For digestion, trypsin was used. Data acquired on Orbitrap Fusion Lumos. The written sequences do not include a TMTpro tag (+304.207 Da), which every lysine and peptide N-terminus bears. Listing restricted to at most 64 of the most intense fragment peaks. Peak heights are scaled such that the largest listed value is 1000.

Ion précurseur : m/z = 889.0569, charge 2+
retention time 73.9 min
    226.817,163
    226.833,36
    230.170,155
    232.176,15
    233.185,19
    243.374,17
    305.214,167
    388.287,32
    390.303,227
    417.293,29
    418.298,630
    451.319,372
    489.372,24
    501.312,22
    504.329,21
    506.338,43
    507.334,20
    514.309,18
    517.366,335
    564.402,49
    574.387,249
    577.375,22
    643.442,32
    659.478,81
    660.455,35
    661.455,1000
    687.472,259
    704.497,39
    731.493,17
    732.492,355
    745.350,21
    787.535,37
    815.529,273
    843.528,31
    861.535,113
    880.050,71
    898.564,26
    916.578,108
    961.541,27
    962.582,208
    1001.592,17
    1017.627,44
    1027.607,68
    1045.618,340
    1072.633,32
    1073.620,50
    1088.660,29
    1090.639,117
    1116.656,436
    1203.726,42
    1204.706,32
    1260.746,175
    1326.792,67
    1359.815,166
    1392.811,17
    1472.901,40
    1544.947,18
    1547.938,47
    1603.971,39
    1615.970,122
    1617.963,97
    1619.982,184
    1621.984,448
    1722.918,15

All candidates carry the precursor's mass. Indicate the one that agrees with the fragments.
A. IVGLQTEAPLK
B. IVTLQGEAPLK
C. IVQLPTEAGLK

Answer: A, IVGLQTEAPLK.

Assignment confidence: 99%
Matched peaks: cleaved tag (305.214), a1 (390.303), b1 (418.298), y1 (451.319), a2 (489.372), b2 (517.366), y2 (564.402), b3 (574.387), y3-H2O (643.442), a4 (659.478), y3 (661.455), b4 (687.472), y4 (732.492), a5 (787.535), b5 (815.529), y5-H2O (843.528), y5 (861.535), precursor-H2O++ (880.050), b6-H2O (898.564), b6 (916.578), y6 (962.582), a7 (1017.627), b7-H2O (1027.607), b7 (1045.618), y7-H2O (1072.633), y7-NH3 (1073.620), a8 (1088.660), y7 (1090.639), b8 (1116.656), y8 (1203.726), y9 (1260.746), b10 (1326.792), y10 (1359.815)